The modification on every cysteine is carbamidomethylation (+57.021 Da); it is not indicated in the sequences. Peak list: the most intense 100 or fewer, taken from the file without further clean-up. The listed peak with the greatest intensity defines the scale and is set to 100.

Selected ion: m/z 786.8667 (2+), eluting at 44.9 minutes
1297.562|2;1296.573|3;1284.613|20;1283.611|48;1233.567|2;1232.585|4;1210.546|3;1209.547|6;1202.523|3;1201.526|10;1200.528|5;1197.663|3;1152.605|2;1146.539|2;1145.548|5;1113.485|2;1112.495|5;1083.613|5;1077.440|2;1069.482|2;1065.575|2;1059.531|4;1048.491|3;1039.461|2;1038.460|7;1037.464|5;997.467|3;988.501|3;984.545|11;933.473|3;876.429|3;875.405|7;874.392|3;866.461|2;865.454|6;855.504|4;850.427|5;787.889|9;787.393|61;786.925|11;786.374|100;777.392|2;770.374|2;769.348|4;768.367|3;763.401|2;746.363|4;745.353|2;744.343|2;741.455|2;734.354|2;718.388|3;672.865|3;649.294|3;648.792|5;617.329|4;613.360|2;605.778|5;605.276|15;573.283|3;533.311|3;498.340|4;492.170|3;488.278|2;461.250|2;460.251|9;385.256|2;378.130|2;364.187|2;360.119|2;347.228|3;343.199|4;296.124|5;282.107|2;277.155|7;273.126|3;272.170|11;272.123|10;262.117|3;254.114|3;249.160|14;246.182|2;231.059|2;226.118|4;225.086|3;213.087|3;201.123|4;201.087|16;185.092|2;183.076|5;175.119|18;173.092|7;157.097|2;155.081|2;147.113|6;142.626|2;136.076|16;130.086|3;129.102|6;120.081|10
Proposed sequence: LYSPDM[+15.9949]STEWTVK
Posterior probability: 0.99
PTMs: oxidation on M6; Calculated monoisotopic mass: 1571.7178 Da; Bond coverage: 10 of 12; Neutral mass: 1571.719 Da; Order taken from the database: L1-Y2, T8-E9
Ion assignments: 147.113 (y1) | 246.182 (y2) | 347.228 (y3) | 533.311 (y4) | 763.401 (y6) | 850.427 (y7) | 997.467 (y8) | 1112.495 (y9) | 1209.547 (y10) | 605.276 (y10++) | 1296.573 (y11) | 648.792 (y11++) | 277.155 (b2) | 364.187 (b3) | 129.102 (y1-H2O) | 130.086 (y1-NH3) | 933.473 (y8-CH4SO) | 1048.491 (y9-CH4SO) | 1145.548 (y10-CH4SO) | 1232.585 (y11-CH4SO) | 249.160 (a2) | 136.076 (immonium Y) | 605.778 (y10++ M+1) | 649.294 (y11++ M+1) | 1210.546 (y10 M+1)

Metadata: Sample conditions: organism: Metallosphaera javensis and Candidatus Micrarchaeota ARM-1; material: whole cells; treatment: co-culture with symbiont ARM-1. Digestion was done with trypsin. Mass spectrometer: Orbitrap Exploris 480. Fragmentation method: HCD.